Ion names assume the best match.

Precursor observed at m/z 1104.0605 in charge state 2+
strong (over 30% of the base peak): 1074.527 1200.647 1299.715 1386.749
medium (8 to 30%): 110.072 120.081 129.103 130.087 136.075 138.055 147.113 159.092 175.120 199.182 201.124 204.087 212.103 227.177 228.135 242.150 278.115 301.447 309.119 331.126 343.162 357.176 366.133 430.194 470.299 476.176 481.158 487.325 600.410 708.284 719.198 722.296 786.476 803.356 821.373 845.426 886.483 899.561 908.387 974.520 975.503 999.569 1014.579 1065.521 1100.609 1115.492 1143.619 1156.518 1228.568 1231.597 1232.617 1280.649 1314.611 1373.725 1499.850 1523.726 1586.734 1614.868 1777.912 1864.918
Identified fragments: 147.113 is y1 +K, 487.325 is y4 +QLV, 600.410 is y5 +I, 786.476 is y7 +GE, 899.561 is y8 +L, 1014.579 is y9 +D, 1143.619 is y10 +E, 1200.647 is y11 +G, 1299.715 is y12 +V, 1386.749 is y13 +S, 1499.850 is y14 +I, 1614.868 is y15 +D, 1777.912 is y16 +Y, 228.135 is b3 +GAV, 343.162 is b4 +D, 430.194 is b5 +S, 708.284 is b7 +YD, 821.373 is b8 +I, 908.387 is b9 +S, 129.103 is y1-H2O, 130.087 is y1-NH3, 470.299 is y4-NH3, 803.356 is b8-H2O, 201.124 is internal IS, 242.150 is internal IQ, 366.133 is internal DSY, 481.158 is internal DSYD, 136.075 is immonium Y
What it could be: {"GAVDSYDISVGEDLGEIQLVK": 0.99}
Chemical formula: C96H155N23O36
Calculated mass: 2206.1005 Da
Precursor error: +2.7 ppm
Intensity explained: 55%
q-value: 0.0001
Protein's organism: Danio rerio

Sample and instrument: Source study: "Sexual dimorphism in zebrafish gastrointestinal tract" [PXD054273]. The sample derives from Danio rerio. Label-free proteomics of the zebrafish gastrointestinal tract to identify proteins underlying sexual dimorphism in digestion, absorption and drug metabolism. The proteins were cleaved with trypsin. Instrument: Q Exactive HF, HCD.